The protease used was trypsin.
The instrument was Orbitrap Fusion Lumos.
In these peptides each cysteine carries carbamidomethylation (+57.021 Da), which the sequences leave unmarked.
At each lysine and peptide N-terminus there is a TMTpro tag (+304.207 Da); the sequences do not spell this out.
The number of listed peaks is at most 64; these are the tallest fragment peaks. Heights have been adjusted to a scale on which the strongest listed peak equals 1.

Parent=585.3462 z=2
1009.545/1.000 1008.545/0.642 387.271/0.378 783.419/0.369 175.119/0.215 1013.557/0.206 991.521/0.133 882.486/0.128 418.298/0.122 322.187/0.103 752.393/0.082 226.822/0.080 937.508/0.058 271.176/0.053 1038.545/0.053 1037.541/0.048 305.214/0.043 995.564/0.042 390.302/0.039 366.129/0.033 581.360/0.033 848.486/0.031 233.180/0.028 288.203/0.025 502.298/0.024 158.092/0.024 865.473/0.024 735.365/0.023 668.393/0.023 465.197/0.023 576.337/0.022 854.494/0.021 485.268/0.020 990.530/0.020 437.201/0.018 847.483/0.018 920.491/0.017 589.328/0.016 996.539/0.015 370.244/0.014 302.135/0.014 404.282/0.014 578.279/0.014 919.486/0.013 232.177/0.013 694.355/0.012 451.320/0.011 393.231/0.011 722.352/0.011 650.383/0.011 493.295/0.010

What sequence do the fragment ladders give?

Converting the precursor at m/z 585.3462 (2+) to neutral mass gives 1168.678 Da.

y series, read from the C-terminus, starting from water plus a proton (19.018):
y1 175.119: +156.101 = R
y2 288.203: +113.084 = L/I
y3 387.271: +99.068 = V
y4 502.298: +115.027 = D
y5 589.328: +87.030 = S
y6 752.393: +163.065 = Y
What is left from the last y ion to MH+: 417.29 = L/I with the terminal +304.21

b ions, from the N-terminus, starting at a proton (1.007):
b1 418.298: +417.291 = L/I with the terminal +304.21
b2 581.360: +163.062 = Y
b3 668.393: +87.033 = S
b4 783.419: +115.026 = D
b5 882.486: +99.067 = V
b6 995.564: +113.078 = L/I
Last b ion to MH+ minus water: 156.11 = R

Assigned peptide IYSDVLR, theoretical mass 1168.678 Da. Note that the steps do not separate L from I.

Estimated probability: 99%
Fragment assignments:
387.271 y3+
783.419 b4+
175.119 y1+
882.486 b5+
418.298 b1+
752.393 y6+
271.176 y2-NH3+
305.214 cleaved tag
995.564 b6+
390.302 a1+
366.129 YSD internal
581.360 b2+
288.203 y2+
502.298 y4+
158.092 y1-NH3+
735.365 y6-NH3+
668.393 b3+
465.197 YSDV internal
576.337 p-H2O++
854.494 a5+
485.268 y4-NH3+
589.328 y5+
370.244 y3-NH3+
302.135 SDV internal
650.383 b3-H2O+